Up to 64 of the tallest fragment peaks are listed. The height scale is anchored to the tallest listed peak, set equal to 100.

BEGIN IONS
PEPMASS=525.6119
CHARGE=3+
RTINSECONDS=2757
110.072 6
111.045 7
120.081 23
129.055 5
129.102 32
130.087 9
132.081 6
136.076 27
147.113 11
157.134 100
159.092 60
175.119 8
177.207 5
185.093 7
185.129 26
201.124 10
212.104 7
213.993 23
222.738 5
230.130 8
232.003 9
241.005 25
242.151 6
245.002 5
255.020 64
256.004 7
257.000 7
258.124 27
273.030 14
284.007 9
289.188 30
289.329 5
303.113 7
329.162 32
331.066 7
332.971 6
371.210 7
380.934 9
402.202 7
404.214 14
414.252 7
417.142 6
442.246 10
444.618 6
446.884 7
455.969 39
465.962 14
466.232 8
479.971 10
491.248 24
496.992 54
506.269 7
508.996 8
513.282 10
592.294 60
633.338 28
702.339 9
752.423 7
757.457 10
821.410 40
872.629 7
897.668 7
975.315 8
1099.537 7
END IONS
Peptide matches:
#1 AIWAALQTQTSN[Deamidated]AAK | confident
Modified residues: deamidation on N12
Calculated mass: 1573.8100 Da
Precursor mass error: +2.4 ppm
Backbone bonds with an ion: 10 of 14
Source protein: UDP-glucose:glycoprotein glucosyltransferase 1 (UGGT1, Q9NYU2)
Organism: Homo sapiens
Precursor neutral mass: 1573.814 Da
Residues the ladder does not order: A1-I2, L6-Q7, T8-Q9
Marked peaks:
  147.11 y1 +K
  289.19 y3 +AA
  404.21 y4 +N[Deamidated]
  491.25 y5 +S
  592.29 y6 +T
  821.41 y8 +TQ
  185.13 b2 +AI
  371.21 b3 +W
  442.25 b4 +A
  513.28 b5 +A
  129.10 y1-H2O
  130.09 y1-NH3
  201.12 y2-NH3
  702.34 y7-H2O
  402.20 y8-H2O^2
  466.23 y9-H2O^2
  157.13 a2
  414.25 a4
  230.13 internal WA-CO
  242.15 internal LQ
  258.12 internal WA
  329.16 internal WAA
  159.09 Imm-W

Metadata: Sample origin: Homo sapiens. Cleaved with trypsin. Spectra were acquired by HCD fragmentation.